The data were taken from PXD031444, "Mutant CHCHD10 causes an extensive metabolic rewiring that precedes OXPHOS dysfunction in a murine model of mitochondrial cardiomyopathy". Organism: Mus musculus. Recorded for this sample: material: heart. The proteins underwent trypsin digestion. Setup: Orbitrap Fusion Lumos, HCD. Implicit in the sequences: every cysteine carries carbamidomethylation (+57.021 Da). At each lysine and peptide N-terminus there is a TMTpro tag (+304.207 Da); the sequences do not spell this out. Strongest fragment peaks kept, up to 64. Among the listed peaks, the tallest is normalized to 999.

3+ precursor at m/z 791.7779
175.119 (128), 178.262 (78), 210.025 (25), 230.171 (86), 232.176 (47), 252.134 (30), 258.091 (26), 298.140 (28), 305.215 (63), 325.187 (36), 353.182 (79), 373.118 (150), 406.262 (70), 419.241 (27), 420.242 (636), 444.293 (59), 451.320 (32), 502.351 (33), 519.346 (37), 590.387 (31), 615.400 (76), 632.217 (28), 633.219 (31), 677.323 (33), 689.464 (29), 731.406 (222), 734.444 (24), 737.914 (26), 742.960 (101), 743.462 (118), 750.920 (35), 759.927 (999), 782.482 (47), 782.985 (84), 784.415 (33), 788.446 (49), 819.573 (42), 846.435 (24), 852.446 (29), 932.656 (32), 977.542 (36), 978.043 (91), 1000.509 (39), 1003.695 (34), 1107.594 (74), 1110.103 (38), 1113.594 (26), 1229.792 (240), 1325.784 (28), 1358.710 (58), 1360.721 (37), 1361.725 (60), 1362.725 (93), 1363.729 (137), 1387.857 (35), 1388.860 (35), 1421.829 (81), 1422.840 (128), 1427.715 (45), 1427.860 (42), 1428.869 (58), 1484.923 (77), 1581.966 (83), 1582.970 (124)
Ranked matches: {"DPCDPPGTPEAIIVKR": "99%"}
PTMs: only the fixed ones | Elemental formula: C92[13C]14H175N23[15N]4O31S | Calculated monoisotopic mass: 2372.3019 Da | Error: +4.2 ppm | Matched intensity: 44% | Source protein: Titin (Ttn, A2ASS6) | Protein positions: 25308-25323 | Organism: Mus musculus
Annotated peaks:
m/z 420.242: b1
m/z 1229.792: y8
m/z 373.118: int. PCD
m/z 175.119: y1
m/z 1582.970: y12+i
m/z 743.462: y11²⁺+i
m/z 742.960: y11²⁺
m/z 782.985: y12-H2O²⁺+i
m/z 1581.966: y12
m/z 353.182: int. PPGT
m/z 1484.923: y11
m/z 615.400: y8²⁺
m/z 305.215: intact tag
m/z 782.482: y12-H2O²⁺
m/z 819.573: y4
m/z 977.542: y15²⁺
m/z 1388.860: y10+i
m/z 1387.857: y10
m/z 1003.695: y6
m/z 502.351: y6²⁺
m/z 677.323: b3
m/z 932.656: y5
m/z 252.134: int. PPG
m/z 689.464: y3-NH3
m/z 298.140: int. PEA
m/z 734.444: y11-NH3²⁺